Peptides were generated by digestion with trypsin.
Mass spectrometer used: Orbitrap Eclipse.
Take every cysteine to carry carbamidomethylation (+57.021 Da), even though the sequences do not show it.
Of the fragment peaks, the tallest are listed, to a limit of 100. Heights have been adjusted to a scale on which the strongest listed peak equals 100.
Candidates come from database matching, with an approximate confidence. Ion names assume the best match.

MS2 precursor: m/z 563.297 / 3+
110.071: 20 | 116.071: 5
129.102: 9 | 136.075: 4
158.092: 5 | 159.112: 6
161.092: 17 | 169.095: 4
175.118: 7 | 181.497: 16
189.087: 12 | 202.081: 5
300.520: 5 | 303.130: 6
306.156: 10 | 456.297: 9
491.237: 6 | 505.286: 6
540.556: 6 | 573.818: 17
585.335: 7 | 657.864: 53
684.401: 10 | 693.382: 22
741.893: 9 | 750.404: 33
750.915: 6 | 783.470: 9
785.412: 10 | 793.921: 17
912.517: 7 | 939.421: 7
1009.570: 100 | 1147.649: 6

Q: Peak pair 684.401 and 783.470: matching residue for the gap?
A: The peaks are 99.069 apart, matching valine (V) with residue mass 99.068.

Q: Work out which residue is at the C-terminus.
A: R = arginine.

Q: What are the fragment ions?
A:
y1: 175.12
y4: 456.30
y5: 585.34
y6: 684.40
y7: 783.47
y8: 912.52
y9: 1009.57
y9++: 505.29
y10++: 573.82
y12++: 657.86
y13++: 693.38
y14++: 750.40
y15++: 793.92
b2: 189.09
b3: 303.13
y1-NH3: 158.09
y14-NH3++: 741.89
y15-NH3++: 785.41
a2: 161.09
AP internal: 169.10
SN internal: 202.08
PAH internal: 306.16
imm H: 110.07

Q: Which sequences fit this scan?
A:
  TSNAPAHPEVVELAPR | 0.99

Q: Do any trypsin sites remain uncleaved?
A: Missed sites: 0.